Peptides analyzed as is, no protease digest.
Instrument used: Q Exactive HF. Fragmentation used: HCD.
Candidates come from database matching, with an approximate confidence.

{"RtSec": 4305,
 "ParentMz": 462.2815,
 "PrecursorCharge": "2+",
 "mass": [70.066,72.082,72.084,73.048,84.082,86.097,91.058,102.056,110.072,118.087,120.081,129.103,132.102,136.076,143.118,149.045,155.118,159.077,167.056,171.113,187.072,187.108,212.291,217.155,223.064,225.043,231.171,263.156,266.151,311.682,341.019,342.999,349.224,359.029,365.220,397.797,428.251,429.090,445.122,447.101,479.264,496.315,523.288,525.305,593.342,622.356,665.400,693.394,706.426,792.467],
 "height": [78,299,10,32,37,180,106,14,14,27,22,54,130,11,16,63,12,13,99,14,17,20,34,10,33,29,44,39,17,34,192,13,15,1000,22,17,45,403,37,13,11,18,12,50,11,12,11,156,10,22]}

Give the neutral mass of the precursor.
Take the m/z, subtract 1.00728, multiply what remains by 2, and you get 922.548 Da.

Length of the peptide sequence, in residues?
It contains 9 residues.

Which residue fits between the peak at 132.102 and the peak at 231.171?
The match is valine (V): gap 99.069, residue mass 99.068.

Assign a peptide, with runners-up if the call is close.
KEVAPPAVL
Certainty: firm
Could also be: none close

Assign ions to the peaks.
132.102 [y1] | 231.171 [y2] | 496.315 [y5] | 428.251 [b4] | 525.305 [b5] | 263.156 [b5^2+] | 622.356 [b6] | 311.682 [b6^2+] | 693.394 [b7] | 792.467 [b8] | 665.400 [a7] | 266.151 [APP internal] | 365.220 [VAPP internal] | 70.066 [immonium P] | 72.082 [immonium V] | 84.082 [immonium K-17] | 86.097 [immonium L/I] | 102.056 [immonium E]

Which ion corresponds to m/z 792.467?
The ion b8 gives the peak at m/z 792.467; it corresponds to the first 8 residues (KEVAPPAV), charge 1+.

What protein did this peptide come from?
Tyrosine-protein kinase JAK2 (JAK2, O60674), residues 385 to 393.

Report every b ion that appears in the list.
b4, b5, b6, b7 and b8.